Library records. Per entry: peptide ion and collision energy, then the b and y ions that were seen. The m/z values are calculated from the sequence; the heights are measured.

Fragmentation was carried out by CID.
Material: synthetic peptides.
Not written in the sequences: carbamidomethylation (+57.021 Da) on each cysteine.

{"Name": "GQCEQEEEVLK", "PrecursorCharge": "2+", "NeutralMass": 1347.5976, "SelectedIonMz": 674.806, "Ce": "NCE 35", "msms": [[260.197,0.175,"y2+"],[346.118,0.139,"b3+"],[359.265,0.150,"y3+"],[475.161,0.120,"b4+"],[488.308,0.297,"y4+"],[582.266,1.000,"y9++"],[603.219,0.136,"b5+"],[617.350,0.241,"y5+"],[646.295,0.031,"y10++"],[732.262,0.101,"b6+"],[746.393,0.321,"y6+"],[861.304,0.113,"b7+"],[874.452,0.330,"y7+"],[990.347,0.084,"b8+"],[1003.494,0.349,"y8+"],[1089.415,0.231,"b9+"],[1163.525,0.721,"y9+"],[1202.499,0.328,"b10+"]]}

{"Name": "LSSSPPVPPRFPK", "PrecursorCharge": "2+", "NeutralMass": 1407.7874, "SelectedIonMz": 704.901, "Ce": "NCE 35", "msms": [[201.123,0.014,"b2+"],[244.166,0.046,"y2+"],[288.155,0.031,"b3+"],[371.224,0.051,"y6++"],[375.187,0.042,"b4+"],[391.234,0.040,"y3+"],[420.758,0.048,"y7++"],[469.285,0.055,"y8++"],[472.240,0.031,"b5+"],[509.788,0.046,"b10++"],[517.811,0.962,"y9++"],[547.335,0.062,"y4+"],[561.327,0.126,"y10++"],[569.293,0.088,"b6+"],[583.322,0.062,"b11++"],[604.843,0.139,"y11++"],[644.388,0.127,"y5+"],[648.359,0.257,"y12++"],[668.361,0.541,"b7+"],[741.441,1.000,"y6+"],[765.414,0.013,"b8+"],[840.509,0.031,"y7+"],[862.467,0.045,"b9+"],[937.562,0.244,"y8+"],[1018.568,0.053,"b10+"],[1034.615,0.215,"y9+"],[1121.647,0.012,"y10+"],[1165.636,0.086,"b11+"],[1208.679,0.008,"y11+"],[1262.689,0.027,"b12+"],[1295.711,0.002,"y12+"]]}

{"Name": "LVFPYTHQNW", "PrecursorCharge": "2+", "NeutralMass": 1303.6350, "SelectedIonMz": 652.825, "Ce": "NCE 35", "msms": [[205.097,0.025,"y1+"],[213.160,0.079,"b2+"],[319.140,0.010,"y2+"],[343.156,0.001,"y5++"],[360.228,0.099,"b3+"],[447.199,0.010,"y3+"],[457.281,0.007,"b4+"],[473.214,0.071,"y7++"],[493.758,0.001,"b8++"],[546.749,1.000,"y8++"],[550.780,0.058,"b9++"],[584.258,0.018,"y4+"],[596.283,0.009,"y9++"],[620.344,0.012,"b5+"],[685.305,0.023,"y5+"],[721.392,0.009,"b6+"],[848.369,0.020,"y6+"],[858.451,0.011,"b7+"],[945.421,0.419,"y7+"],[986.509,0.017,"b8+"],[1092.490,0.192,"y8+"],[1100.552,0.044,"b9+"],[1191.558,0.002,"y9+"]]}

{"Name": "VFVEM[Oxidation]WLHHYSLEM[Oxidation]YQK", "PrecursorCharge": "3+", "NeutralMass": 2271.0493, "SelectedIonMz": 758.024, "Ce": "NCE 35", "msms": [[247.144,0.089,"b2+"],[275.171,0.014,"y2+"],[293.139,0.006,"y4++"],[346.213,0.030,"b3+"],[414.202,0.008,"y6++"],[438.235,0.018,"y3+"],[475.255,0.016,"b4+"],[539.250,0.009,"y8++"],[585.270,0.055,"y4+"],[598.289,0.063,"b9++"],[607.779,0.085,"y9++"],[622.291,0.025,"b5+"],[676.309,0.431,"y10++"],[679.821,0.052,"b10++"],[714.313,0.089,"y5+"],[723.337,0.048,"b11++"],[732.851,0.062,"y11++"],[779.879,0.027,"b12++"],[808.370,0.015,"b6+"],[825.890,0.126,"y12++"],[827.397,0.057,"y6+"],[844.401,0.084,"b13++"],[899.408,0.170,"y13++"],[914.429,0.127,"y7+"],[917.918,0.089,"b14++"],[921.454,0.017,"b7+"],[963.929,0.388,"y14++"],[999.450,0.072,"b15++"],[1013.464,1.000,"y15++"],[1058.513,0.030,"b8+"],[1077.492,0.062,"y8+"],[1086.998,0.125,"y16++"],[1195.572,0.023,"b9+"],[1214.551,0.027,"y9+"],[1351.610,0.016,"y10+"],[1358.635,0.003,"b10+"],[1445.667,0.001,"b11+"],[1464.694,0.001,"y11+"],[1687.794,0.001,"b13+"]]}

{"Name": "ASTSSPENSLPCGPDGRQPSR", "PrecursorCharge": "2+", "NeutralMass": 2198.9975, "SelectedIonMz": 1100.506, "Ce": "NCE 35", "msms": [[347.156,0.002,"b4+"],[359.204,0.054,"y3+"],[434.188,0.007,"b5+"],[487.262,0.050,"y4+"],[531.241,0.004,"b6+"],[565.262,0.007,"y10++"],[613.788,0.055,"y11++"],[643.363,0.014,"y5+"],[660.284,0.008,"b7+"],[670.330,0.019,"y12++"],[700.385,1.000,"y6+"],[713.846,0.035,"y13++"],[770.868,0.356,"y14++"],[774.326,0.021,"b8+"],[815.412,0.007,"y7+"],[857.378,0.011,"b17++"],[861.358,0.017,"b9+"],[912.465,0.016,"y8+"],[921.408,0.066,"b18++"],[927.432,0.046,"y17++"],[969.486,0.013,"y9+"],[969.934,0.013,"b19++"],[970.948,0.048,"y18++"],[974.443,0.076,"b10+"],[1013.450,0.028,"b20++"],[1021.471,0.041,"y19++"],[1064.987,0.025,"y20++"],[1071.495,0.017,"b11+"],[1226.569,0.042,"y11+"],[1231.526,0.016,"b12+"],[1288.547,0.005,"b13+"],[1339.654,0.015,"y12+"],[1385.600,0.008,"b14+"],[1426.686,0.008,"y13+"],[1500.627,0.214,"b15+"],[1540.729,0.001,"y14+"],[1557.649,0.005,"b16+"],[1669.771,0.002,"y15+"],[1713.750,0.050,"b17+"],[1841.808,0.059,"b18+"],[1940.888,0.001,"y18+"]]}

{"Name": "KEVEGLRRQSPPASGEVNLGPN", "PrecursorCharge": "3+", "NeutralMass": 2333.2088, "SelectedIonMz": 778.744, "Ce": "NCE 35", "msms": [[230.114,0.031,"y2+"],[258.145,0.010,"b2+"],[272.142,0.005,"b5++"],[287.135,0.077,"y3+"],[357.213,0.015,"b3+"],[400.219,0.026,"y4+"],[486.256,0.020,"b4+"],[514.262,0.023,"y5+"],[543.277,0.006,"b5+"],[592.331,0.041,"b10++"],[613.330,0.059,"y6+"],[656.361,0.040,"b6+"],[689.383,0.047,"b12++"],[724.902,0.103,"b13++"],[742.373,0.136,"y7+"],[761.884,0.087,"y15++"],[768.418,0.060,"b14++"],[796.929,0.018,"b15++"],[812.462,0.018,"b7+"],[861.450,0.053,"b16++"],[886.427,0.011,"y9+"],[910.984,0.097,"b17++"],[924.987,0.043,"y18++"],[957.464,0.060,"y10+"],[968.006,0.283,"b18++"],[968.564,0.283,"b8+"],[989.509,0.063,"y19++"],[1024.548,0.634,"b19++"],[1039.043,0.095,"y20++"],[1053.059,1.000,"b20++"],[1054.516,0.145,"y11+"],[1096.622,0.010,"b9+"],[1101.585,0.095,"b21++"],[1103.564,0.159,"y21++"],[1151.569,0.012,"y12+"],[1183.654,0.015,"b10+"],[1238.601,0.007,"y13+"],[1280.707,0.003,"b11+"],[1377.760,0.002,"b12+"],[1448.797,0.002,"b13+"]]}

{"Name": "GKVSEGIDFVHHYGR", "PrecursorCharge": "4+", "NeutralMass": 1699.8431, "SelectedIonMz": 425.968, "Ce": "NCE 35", "msms": [[143.100,0.011,"b3++"],[175.119,0.003,"y1+"],[186.124,0.068,"b2+"],[198.106,0.002,"y3++"],[232.140,0.006,"y2+"],[251.137,0.019,"b5++"],[256.802,0.006,"y6+++"],[279.648,0.011,"b6++"],[285.192,0.014,"b3+"],[305.824,0.052,"y7+++"],[335.164,0.067,"y5++"],[336.190,0.072,"b7++"],[344.167,0.289,"y8+++"],[372.224,0.019,"b4+"],[381.861,0.109,"y9+++"],[384.699,0.188,"y6++"],[393.703,0.025,"b8++"],[395.204,0.023,"y3+"],[400.868,0.182,"y10+++"],[436.223,0.004,"b12+++"],[443.883,0.011,"y11+++"],[458.233,0.211,"y7++"],[467.237,0.008,"b9++"],[490.577,0.004,"b13+++"],[501.267,0.047,"b5+"],[505.916,0.081,"y13+++"],[509.584,0.002,"b14+++"],[515.746,0.873,"y8++"],[516.772,1.000,"b10++"],[532.263,0.024,"y4+"],[548.615,0.005,"y14+++"],[558.288,0.183,"b6+"],[572.288,0.073,"y9++"],[585.301,0.005,"b11++"],[600.799,0.179,"y10++"],[665.320,0.031,"y11++"],[669.322,0.010,"y5+"],[671.372,0.050,"b7+"],[708.836,0.014,"y12++"],[735.362,0.001,"b13++"],[763.873,0.001,"b14++"],[768.390,0.004,"y6+"],[786.399,0.017,"b8+"],[915.458,0.001,"y7+"],[933.468,0.002,"b9+"]]}

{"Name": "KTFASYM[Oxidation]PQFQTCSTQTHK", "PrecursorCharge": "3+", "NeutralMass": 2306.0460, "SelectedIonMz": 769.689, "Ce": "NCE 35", "msms": [[230.150,0.023,"b2+"],[257.143,0.004,"y4++"],[268.147,0.018,"b5++"],[284.172,0.037,"y2+"],[307.666,0.004,"y5++"],[351.182,0.030,"y6++"],[377.218,0.049,"b3+"],[385.219,0.070,"y3+"],[423.197,0.039,"b7++"],[431.198,0.070,"y7++"],[448.255,0.071,"b4+"],[481.722,0.073,"y8++"],[513.278,0.068,"y4+"],[535.287,0.072,"b5+"],[545.751,0.040,"y9++"],[609.287,0.141,"b10++"],[614.326,0.116,"y5+"],[619.285,0.121,"y10++"],[673.316,0.105,"b11++"],[683.314,0.090,"y11++"],[698.351,0.155,"b6+"],[701.358,0.214,"y6+"],[723.840,0.160,"b12++"],[731.841,0.690,"y12++"],[803.855,0.039,"b13++"],[805.359,0.097,"y13++"],[845.386,0.369,"b7+"],[847.371,0.075,"b14++"],[861.388,0.302,"y7+"],[886.890,0.102,"y14++"],[897.895,0.030,"b15++"],[942.439,0.033,"b8+"],[961.924,0.036,"b16++"],[962.436,0.425,"y8+"],[965.925,0.139,"y16++"],[1012.448,0.044,"b17++"],[1039.459,0.409,"y17++"],[1070.498,0.147,"b9+"],[1090.495,1.000,"y9+"],[1217.566,0.091,"b10+"],[1237.563,0.152,"y10+"],[1345.625,0.040,"b11+"],[1365.622,0.007,"y11+"],[1446.672,0.014,"b12+"],[1462.674,0.060,"y12+"]]}

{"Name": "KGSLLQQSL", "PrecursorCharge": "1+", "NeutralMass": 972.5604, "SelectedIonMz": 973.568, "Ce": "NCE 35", "msms": [[273.156,0.001,"b3+"],[347.193,0.040,"y3+"],[386.240,0.073,"b4+"],[475.251,0.070,"y4+"],[499.324,0.446,"b5+"],[588.335,0.072,"y5+"],[627.382,0.646,"b6+"],[701.419,0.054,"y6+"],[755.441,0.910,"b7+"],[788.451,0.044,"y7+"],[842.473,1.000,"b8+"],[845.473,0.256,"y8+"]]}

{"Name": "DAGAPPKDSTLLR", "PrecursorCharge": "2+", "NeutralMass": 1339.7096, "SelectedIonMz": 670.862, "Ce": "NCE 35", "msms": [[187.071,0.001,"b2+"],[244.093,0.052,"b3+"],[288.203,0.004,"y2+"],[315.130,0.029,"b4+"],[319.169,0.001,"b7++"],[376.682,0.001,"b8++"],[401.287,0.002,"y3+"],[412.183,0.004,"b5+"],[416.748,0.019,"y7++"],[420.198,0.003,"b9++"],[465.274,0.051,"y8++"],[470.722,0.003,"b10++"],[502.335,0.004,"y4+"],[509.235,0.002,"b6+"],[513.801,1.000,"y9++"],[527.264,0.001,"b11++"],[549.319,0.025,"y10++"],[577.830,0.066,"y11++"],[583.806,0.001,"b12++"],[589.367,0.072,"y5+"],[613.349,0.209,"y12++"],[637.330,0.003,"b7+"],[704.394,0.042,"y6+"],[752.357,0.033,"b8+"],[832.489,0.018,"y7+"],[839.389,0.001,"b9+"],[929.541,0.090,"y8+"],[940.437,0.001,"b10+"],[1026.594,0.301,"y9+"],[1053.521,0.003,"b11+"],[1097.631,0.003,"y10+"],[1154.653,0.005,"y11+"],[1166.605,0.006,"b12+"],[1225.690,0.001,"y12+"]]}